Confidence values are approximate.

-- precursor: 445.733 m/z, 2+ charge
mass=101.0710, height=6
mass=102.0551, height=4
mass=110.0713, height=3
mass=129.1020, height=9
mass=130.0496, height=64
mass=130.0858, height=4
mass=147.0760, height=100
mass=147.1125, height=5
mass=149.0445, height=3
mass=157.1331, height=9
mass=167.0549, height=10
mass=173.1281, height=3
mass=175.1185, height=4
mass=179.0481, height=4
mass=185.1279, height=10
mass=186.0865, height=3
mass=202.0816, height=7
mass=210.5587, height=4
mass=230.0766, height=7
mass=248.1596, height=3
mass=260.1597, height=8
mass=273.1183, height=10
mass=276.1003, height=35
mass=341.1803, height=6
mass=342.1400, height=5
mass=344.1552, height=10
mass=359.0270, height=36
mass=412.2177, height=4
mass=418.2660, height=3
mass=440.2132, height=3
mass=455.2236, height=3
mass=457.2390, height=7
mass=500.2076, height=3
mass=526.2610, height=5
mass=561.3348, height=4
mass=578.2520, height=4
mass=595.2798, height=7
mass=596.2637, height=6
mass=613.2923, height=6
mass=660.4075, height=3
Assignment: IASNASSIQ (almost certain, 98%)
Elemental formula: C36H63N11O15 | Share of listed intensity explained: 58% | Backbone bonds with an ion: 4 of 8 | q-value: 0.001 | Protein: Large ribosomal subunit protein uL14 (LOC116295442, A0A6P8HUQ6) | Location: 132-140 | Observed mass: 889.451 Da | Order not shown by the fragments: I1-A2, S3-A5
Peak labels:
- 147.0760: y(1)
- 130.0496: y(1)-17
- 273.1183: internal-ASN
- 344.1552: internal-ASNA
- 185.1279: b(2)
- 157.1331: a(2)
- 260.1597: y(2)
- 457.2390: b(5)
- 202.0816: internal-SN
- 613.2923: b(7)-18
- 101.0710: Q immonium
- 526.2610: b(6)-18
- 186.0865: internal-NA
- 440.2132: b(5)-17

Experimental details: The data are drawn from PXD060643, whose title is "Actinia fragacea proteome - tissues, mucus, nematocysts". Species: Actinia fragacea. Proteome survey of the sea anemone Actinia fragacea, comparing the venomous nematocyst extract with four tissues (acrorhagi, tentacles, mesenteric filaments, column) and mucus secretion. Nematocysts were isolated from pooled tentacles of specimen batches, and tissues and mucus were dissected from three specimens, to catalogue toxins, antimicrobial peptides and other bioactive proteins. The protease used was trypsin. Note that the instrument was Q Exactive HF.